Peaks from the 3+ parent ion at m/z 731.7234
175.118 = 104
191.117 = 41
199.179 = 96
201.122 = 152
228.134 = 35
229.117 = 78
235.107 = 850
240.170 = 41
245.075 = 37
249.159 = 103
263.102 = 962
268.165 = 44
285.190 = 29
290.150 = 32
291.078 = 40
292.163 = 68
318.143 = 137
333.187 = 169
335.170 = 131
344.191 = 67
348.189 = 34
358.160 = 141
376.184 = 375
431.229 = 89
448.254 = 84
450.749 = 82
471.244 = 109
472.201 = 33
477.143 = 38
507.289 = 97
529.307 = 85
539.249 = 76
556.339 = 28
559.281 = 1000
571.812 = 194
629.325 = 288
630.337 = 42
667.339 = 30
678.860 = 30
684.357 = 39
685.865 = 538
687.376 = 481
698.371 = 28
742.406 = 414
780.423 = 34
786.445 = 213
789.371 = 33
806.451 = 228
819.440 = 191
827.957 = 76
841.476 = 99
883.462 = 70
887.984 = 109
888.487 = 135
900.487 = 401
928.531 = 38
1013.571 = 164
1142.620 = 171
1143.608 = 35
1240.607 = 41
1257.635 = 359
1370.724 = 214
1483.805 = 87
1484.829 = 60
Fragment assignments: {"175.12": "y1", "333.19": "y3", "559.28": "y5", "687.38": "y6", "344.19": "y6(2+)", "786.45": "y7", "900.49": "y8", "450.75": "y8(2+)", "1013.57": "y9", "507.29": "y9(2+)", "1142.62": "y10", "571.81": "y10(2+)", "1257.64": "y11", "629.33": "y11(2+)", "1370.72": "y12", "685.87": "y12(2+)", "1483.81": "y13", "742.41": "y13(2+)", "827.96": "y14(2+)", "263.10": "b2", "376.18": "b3", "539.25": "b4", "883.46": "y8-NH3", "1240.61": "y11-NH3", "819.44": "y14-NH3(2+)", "235.11": "a2", "348.19": "a3", "201.12": "int. ID-CO", "228.13": "int. LN", "229.12": "int. ID", "245.08": "int. DE", "285.19": "int. K(carb)I", "335.17": "int. YK(carb)", "358.16": "int. IDE", "448.25": "int. LYK(carb)", "471.24": "int. IIDE", "472.20": "int. DELN"}
Plausible peptides:
1. DFLYK(carb)IIDELNVKPEGTR, 0.98
Formula: C99H157N25O31
Explained intensity: 83%
Protein match: Collagen alpha-3(VI) chain (COL6A3, P12111)
Species: Homo sapiens

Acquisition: In terms of species, the sample is from Homo sapiens. Conditions of this sample: material: saphenous vein tissue; clinical group: varicose vein; extract: 4 M guanidine hydrochloride extract. Enzyme used for proteolysis: trypsin. Ion dissociation was performed by HCD.